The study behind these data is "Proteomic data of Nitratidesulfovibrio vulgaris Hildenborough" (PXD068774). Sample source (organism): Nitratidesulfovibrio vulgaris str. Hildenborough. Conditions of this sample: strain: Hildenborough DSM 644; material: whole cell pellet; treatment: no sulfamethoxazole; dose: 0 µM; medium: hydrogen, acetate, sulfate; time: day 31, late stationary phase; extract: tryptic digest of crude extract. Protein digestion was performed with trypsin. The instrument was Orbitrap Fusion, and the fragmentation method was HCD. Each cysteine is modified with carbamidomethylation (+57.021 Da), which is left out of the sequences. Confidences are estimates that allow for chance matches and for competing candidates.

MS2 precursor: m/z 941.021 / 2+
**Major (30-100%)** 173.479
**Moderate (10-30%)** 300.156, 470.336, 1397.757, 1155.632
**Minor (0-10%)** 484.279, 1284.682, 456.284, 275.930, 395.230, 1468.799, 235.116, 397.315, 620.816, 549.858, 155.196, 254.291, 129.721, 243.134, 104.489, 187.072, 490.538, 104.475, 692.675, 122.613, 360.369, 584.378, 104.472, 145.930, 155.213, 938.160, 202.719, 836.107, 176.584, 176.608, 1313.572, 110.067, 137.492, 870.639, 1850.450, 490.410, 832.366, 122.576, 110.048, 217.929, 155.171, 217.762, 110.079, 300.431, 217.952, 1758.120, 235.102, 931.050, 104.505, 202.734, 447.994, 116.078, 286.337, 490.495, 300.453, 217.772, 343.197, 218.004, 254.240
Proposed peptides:
1) EGIIALENVQTENPLIK (0.99)
Calculated mass: 1880.0255 Da
Matched intensity: 23%
Bonds covered: 8 of 16
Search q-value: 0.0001
Taxon: Nitratidesulfovibrio vulgaris
Marked peaks:
470.336,y4
584.378,y5 +N
1155.632,y10
1284.682,y11 +E
1397.757,y12 +L
1468.799,y13 +A
187.072,b2 +EG
300.156,b3 +I
484.279,b5 +IA
395.230,b4-H2O
456.284,a5